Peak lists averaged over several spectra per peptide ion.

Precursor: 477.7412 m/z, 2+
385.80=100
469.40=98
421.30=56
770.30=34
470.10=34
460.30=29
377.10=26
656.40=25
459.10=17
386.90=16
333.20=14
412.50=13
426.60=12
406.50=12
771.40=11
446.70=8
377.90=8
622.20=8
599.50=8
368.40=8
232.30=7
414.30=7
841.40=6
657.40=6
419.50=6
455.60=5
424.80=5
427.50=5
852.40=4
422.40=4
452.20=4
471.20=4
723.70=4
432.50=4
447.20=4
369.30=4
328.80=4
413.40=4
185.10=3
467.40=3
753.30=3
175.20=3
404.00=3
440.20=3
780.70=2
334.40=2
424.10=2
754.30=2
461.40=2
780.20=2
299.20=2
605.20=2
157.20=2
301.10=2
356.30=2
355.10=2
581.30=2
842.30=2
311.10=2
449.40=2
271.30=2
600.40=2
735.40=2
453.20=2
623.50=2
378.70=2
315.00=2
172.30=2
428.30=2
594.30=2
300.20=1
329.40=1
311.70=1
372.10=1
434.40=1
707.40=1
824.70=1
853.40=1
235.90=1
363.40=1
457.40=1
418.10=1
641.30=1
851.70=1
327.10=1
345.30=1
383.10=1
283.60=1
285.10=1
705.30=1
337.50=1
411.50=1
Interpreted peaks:
ion	m/z
y1	175.20
b2	185.10
y2	232.30
b3	299.20
y3	333.20
b4	356.30
y7²⁺	385.80
y8-H2O²⁺	412.50
y8²⁺	421.30
y4-H2O	452.20
y4	470.10
y4 13C	471.20
b6-NH3	605.20
b6	622.20
y6	656.40
y6 13C	657.40
y7-NH3	753.30
y7	770.30
y7 13C	771.40
y8	841.40
y8 13C	842.30
Proposed peptides:
1. IANGEHTGR (confidence 0.99)
Modifications: none | Backbone bonds with an ion: 8 of 8 | Order not fixed by the main ion series: none

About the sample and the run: The biological material was derived from Escherichia coli. Which fragmentation method? CID. Fragment masses are of low resolution, good to about 0.5 m/z.